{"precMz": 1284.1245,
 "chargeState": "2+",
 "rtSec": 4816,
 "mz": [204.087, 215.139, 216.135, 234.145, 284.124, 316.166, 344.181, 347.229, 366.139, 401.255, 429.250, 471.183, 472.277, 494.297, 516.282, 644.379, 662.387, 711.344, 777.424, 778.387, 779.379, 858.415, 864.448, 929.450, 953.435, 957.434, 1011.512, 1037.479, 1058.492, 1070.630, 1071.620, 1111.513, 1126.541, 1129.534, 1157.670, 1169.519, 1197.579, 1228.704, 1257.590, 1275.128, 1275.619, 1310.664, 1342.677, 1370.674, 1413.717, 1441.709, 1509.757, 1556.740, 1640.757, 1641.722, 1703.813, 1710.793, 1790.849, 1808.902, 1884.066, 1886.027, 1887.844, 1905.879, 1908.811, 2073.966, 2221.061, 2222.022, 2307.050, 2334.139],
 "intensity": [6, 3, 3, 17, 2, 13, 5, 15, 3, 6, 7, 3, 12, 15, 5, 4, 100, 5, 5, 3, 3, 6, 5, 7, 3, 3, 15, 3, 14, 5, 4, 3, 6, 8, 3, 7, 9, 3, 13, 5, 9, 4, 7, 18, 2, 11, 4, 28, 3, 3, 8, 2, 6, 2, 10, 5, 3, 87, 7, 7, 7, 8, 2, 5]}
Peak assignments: 216.135 y2-H2O | 234.145 y2 | 284.124 internal-DPA | 316.166 internal-PAF | 347.229 y3 | 429.250 internal-PAFI | 494.297 y4 | 516.282 internal-PAFIS | 644.379 y6-H2O | 662.387 y6 | 711.344 b5 | 777.424 y7 | 858.415 b6 | 864.448 y8 | 929.450 b7 | 953.435 b16++ | 1011.512 y9 | 1037.479 b18++ | 1058.492 b8 | 1111.513 b9-H2O | 1126.541 y10 | 1129.534 b9 | 1197.579 y11 | 1257.590 b10 | 1275.128 precursor-H2O++ | 1275.619 precursor-NH3++ | 1310.664 y12 | 1342.677 a11 | 1370.674 b11 | 1413.717 a12 | 1441.709 b12 | 1509.757 y14 | 1556.740 b13 | 1703.813 b14 | 1790.849 b15 | 1887.844 b16-H2O | 1905.879 b16 | 2073.966 b18
Candidates:
#1 VREYYFAEAQIADFSDPAFISK 0.99
PTMs: none
Explained intensity: 80%
Backbone bonds with an ion: 15 of 21
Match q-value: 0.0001
Source protein: Heparin cofactor 2 (SERPIND1, P05546)
Residues: 240-261
Stretches of unproven order: V1-Y5, P17-A18, S21-K22

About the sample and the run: Species: Homo sapiens. Sample details: material: depleted plasma; treatment: adalimumab; clinical group: axial spondyloarthritis, non-responder. The digesting enzyme was trypsin. The measurements were made on Q Exactive HF.